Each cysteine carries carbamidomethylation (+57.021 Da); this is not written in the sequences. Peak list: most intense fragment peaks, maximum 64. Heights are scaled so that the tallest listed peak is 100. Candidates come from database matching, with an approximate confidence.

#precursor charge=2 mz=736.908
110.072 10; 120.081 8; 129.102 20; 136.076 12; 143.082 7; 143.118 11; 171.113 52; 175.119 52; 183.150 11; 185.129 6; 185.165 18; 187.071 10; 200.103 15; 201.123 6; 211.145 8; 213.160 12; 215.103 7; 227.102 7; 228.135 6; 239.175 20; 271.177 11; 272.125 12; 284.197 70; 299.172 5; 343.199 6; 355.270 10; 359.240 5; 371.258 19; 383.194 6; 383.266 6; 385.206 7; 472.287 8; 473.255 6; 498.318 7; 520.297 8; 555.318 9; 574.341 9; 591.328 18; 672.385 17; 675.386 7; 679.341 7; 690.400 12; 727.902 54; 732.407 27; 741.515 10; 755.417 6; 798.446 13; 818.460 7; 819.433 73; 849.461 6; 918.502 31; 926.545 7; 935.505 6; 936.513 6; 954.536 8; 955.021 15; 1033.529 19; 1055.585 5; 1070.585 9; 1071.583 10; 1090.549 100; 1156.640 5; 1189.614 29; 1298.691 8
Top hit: VALVGDVSGTSGALAR 99%
Calculated mass: 1471.7995 Da | Matched intensity: 61% | Bond coverage: 10 of 15 | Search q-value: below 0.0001 | Protein: Small ribosomal subunit biogenesis GTPase RsgA (rsgA, Q0RD33) | Residues: 41-56 | Protein's organism: Frankia alni | Order not shown by the fragments: V1-A2, T10-A13, L14-A15
Annotation: 175.119 = y1, 359.240 = y3, 675.386 = y7, 732.407 = y8, 819.433 = y9, 918.502 = y10, 1033.529 = y11, 1090.549 = y12, 1189.614 = y13, 171.113 = b2, 284.197 = b3, 383.266 = b4, 555.318 = b6, 1298.691 = b15, 143.118 = a2, 355.270 = a4, 727.902 = precursor-H2O 2+, 185.129 = int(AL), 185.165 = int(LV-CO), 213.160 = int(LV), 215.103 = int(DV), 272.125 = int(VGD), 385.206 = int(LVGD)

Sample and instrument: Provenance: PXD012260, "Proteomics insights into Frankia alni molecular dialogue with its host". Biological source: Frankia alni ACN14a. Sample details: strain: ACN14a. The protease here was trypsin. Spectra from Q Exactive.